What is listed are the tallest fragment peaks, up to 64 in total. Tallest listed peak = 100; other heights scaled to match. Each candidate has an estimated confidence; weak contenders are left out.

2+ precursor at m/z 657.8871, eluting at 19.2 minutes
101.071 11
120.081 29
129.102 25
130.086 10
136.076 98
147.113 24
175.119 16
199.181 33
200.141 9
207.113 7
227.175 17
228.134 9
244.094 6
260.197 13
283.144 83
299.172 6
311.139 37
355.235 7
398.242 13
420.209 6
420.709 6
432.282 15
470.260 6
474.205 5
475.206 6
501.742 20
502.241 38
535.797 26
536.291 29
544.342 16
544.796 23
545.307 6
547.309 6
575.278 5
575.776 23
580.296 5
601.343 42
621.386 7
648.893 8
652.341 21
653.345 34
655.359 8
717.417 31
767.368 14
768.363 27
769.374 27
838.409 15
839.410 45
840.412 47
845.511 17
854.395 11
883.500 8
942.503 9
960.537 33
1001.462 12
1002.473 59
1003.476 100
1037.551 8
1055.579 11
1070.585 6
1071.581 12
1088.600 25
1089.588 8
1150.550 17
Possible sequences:
#1 ILQDKGIDATIK	firm
PTMs: none | Chemical formula: C58H103N15O19 | Calculated monoisotopic mass: 1313.7555 Da | Error: +3.2 ppm | Matched intensity: 31% | Bond coverage: 9 of 11 | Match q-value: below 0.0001 | Species: Cellulophaga lytica | Observed mass: 1313.760 Da
Fragment annotation:
101.071 → imm(Q)
129.102 → y1-18
130.086 → y1-17
147.113 → y1
199.181 → a2
227.175 → b2
260.197 → y2
355.235 → b3
432.282 → y4
470.260 → b4
535.797 → y10-18(2+)
536.291 → y10-17(2+)
544.796 → y10(2+)
547.309 → y5
601.343 → y11(2+)
717.417 → y7
845.511 → y8
960.537 → y9
1055.579 → b10
1070.585 → y10-18
1071.581 → y10-17
1088.600 → y10
Likely co-fragmented peptide: YFYADGYKER, 2+, precursor 656.30. Ions: y1 175.119, b2 311.139, b3 474.205, y5 652.341, y6 767.368, y7 838.409

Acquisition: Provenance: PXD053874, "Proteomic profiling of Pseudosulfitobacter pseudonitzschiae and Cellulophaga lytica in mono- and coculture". Species listed for the study: Cellulophaga lytica and Pseudosulfitobacter pseudonitzschiae. Experimental condition: material: cells from agar colonies; medium: RMAR agar (1.2% agar). The peptides come from proteins digested with trypsin. Fragmentation: HCD; instrument: Orbitrap Exploris 480.